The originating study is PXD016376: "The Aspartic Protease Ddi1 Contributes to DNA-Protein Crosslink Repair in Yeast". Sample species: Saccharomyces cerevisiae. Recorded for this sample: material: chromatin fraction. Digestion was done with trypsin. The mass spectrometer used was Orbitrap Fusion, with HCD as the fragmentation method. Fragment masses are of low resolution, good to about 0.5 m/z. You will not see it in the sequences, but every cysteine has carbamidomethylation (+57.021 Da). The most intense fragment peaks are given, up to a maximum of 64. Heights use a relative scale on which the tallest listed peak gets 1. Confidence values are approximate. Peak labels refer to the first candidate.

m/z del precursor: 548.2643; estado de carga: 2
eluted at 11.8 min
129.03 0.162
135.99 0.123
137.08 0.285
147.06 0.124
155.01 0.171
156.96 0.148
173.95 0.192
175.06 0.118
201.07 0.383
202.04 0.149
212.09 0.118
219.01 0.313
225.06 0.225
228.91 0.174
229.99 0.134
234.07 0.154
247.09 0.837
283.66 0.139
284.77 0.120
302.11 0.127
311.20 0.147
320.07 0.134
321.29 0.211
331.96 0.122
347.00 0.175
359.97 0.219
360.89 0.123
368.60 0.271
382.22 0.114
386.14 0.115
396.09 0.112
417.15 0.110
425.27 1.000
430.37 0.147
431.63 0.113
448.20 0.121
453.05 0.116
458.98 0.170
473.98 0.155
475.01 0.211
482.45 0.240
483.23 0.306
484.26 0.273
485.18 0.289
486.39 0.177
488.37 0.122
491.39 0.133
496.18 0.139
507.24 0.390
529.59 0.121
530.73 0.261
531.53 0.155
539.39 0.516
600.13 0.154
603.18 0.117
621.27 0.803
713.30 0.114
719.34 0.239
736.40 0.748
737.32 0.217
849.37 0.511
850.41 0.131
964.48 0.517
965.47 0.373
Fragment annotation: 425.27: y7++ | 247.09: b2 | 621.27: y5 | 736.40: y6 | 964.48: y8 | 539.39: prec-H2O++ | 849.37: y7 | 507.24: y4 | 965.47: y8 iso1 | 219.01: a2 | 483.23: y8++ | 137.08: y1-H2O | 368.60: y6++ | 359.97: b3 | 737.32: y6 iso1 | 321.29: y2 | 475.01: b4 | 228.91: b2-H2O | 155.01: y1 | 311.20: y5++ | 850.41: y7 iso1 | 331.96: a3
Shortlist: {"MDLDNGER(+10)K(+8)": "near certain, 99%"}
Mods: a heavy SILAC label on R8 and a heavy SILAC label on K9
Formula: C30[13C]12H72N8[15N]6O17S
Precursor mass error: -0.4 ppm
Bonds covered: 7 of 8
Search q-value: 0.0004
Protein's organism: Saccharomyces cerevisiae
Neutral mass: 1094.514 Da